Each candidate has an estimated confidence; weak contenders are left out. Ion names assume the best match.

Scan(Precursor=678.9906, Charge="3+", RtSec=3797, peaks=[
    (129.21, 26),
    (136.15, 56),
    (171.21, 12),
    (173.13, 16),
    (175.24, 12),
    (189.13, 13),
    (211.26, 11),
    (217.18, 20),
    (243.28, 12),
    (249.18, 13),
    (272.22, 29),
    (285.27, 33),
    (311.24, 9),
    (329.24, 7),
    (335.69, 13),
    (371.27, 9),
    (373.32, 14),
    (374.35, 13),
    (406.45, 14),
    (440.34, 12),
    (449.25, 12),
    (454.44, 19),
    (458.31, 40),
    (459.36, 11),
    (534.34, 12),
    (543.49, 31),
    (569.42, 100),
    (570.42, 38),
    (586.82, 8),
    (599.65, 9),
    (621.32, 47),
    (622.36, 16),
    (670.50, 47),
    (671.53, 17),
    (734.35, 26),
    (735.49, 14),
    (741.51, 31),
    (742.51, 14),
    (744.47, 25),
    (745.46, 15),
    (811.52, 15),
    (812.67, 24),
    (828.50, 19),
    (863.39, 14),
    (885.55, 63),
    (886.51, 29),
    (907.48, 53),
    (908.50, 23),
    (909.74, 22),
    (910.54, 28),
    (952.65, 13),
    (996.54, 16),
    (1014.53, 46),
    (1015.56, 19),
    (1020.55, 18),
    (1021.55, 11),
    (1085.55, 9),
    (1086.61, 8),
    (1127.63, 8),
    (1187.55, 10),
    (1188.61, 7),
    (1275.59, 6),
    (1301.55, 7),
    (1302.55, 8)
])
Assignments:
175.24: y1
272.22: y2
458.31: y4
621.32: y5
311.24: y5++
734.35: y6
863.39: y7
1187.55: y11
217.18: b2
586.82: b11++
1301.55: b12
440.34: y4-H2O
189.13: a2
136.15: imm(Y)
459.36: y4 isotope
622.36: y5 isotope
735.49: y6 isotope
1188.61: y11 isotope
Proposed peptide: TDPFYHSPGGLELYGEPR
Confidence: high
Lower-ranked matches: none
Modifications: none
Molecular formula: C93H131N23O29
Precursor error: +0.8 ppm
From protein: A-kinase anchor protein 9 (Akap9, Q70FJ1)
Protein's organism: Mus musculus
Precursor neutral mass: 2033.950 Da
Order taken from the database: T1-D2, P3-S7, P8-L11, G15-E16

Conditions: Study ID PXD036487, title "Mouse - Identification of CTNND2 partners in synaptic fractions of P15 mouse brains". Species: Mus musculus. Sample details: strain: Swiss; material: brain synaptic membrane fraction; time: postnatal day 15. Peptides were generated by digestion with trypsin. These are HCD spectra acquired on Orbitrap Fusion. Fragments were measured at unit resolution, so match them within 0.5 m/z.